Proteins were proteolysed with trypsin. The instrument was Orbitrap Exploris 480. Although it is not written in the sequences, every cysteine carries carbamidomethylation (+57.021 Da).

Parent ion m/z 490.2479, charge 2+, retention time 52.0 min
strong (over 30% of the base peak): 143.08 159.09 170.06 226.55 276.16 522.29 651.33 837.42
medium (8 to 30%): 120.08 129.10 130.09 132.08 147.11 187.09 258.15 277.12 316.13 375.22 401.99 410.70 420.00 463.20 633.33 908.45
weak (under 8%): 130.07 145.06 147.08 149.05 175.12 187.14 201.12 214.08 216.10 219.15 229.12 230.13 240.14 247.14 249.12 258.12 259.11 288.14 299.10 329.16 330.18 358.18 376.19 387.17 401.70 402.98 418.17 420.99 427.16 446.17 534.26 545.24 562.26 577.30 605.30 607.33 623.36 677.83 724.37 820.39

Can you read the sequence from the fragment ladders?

The precursor sits at m/z 490.2479 with charge 2+, so the neutral mass is 978.481 Da.

y series | from C-terminus | start H2O + H+ (19.018):
y1 147.11: +128.09 = K
y2 276.16: +129.05 = E
y3 375.22: +99.06 = V
y4 522.29: +147.07 = F
y5 651.33: +129.04 = E
y6 837.42: +186.09 = W
y7 908.45: +71.03 = A
Whole peptide (MH+) minus the last y ion: 71.04 = A

b series | from N-terminus | start H+ (1.007):
b2 143.08: +142.07 = perhaps A + A
b3 329.16: +186.08 = W

Record: peptide AAWEFVEK, matched; mass 978.481 Da, calculated.

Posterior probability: 99%
Fragment matches: 147.11 is y1, 276.16 is y2, 375.22 is y3, 522.29 is y4, 651.33 is y5, 837.42 is y6, 908.45 is y7, 143.08 is b2, 329.16 is b3, 129.10 is y1-H2O, 130.09 is y1-NH3, 633.33 is y5-H2O, 820.39 is y6-NH3, 410.70 is y6-NH3 2+, 201.12 is internal-VE-CO, 219.15 is internal-FV-CO, 229.12 is internal-VE, 247.14 is internal-FV, 249.12 is internal-EF-CO, 259.11 is internal-EF-H2O, 277.12 is internal-EF, 288.14 is internal-WE-CO, 316.13 is internal-WE, 358.18 is internal-EFV-H2O, 376.19 is internal-EFV, 387.17 is internal-AWE, 463.20 is internal-WEF, 120.08 is immonium F, 159.09 is immonium W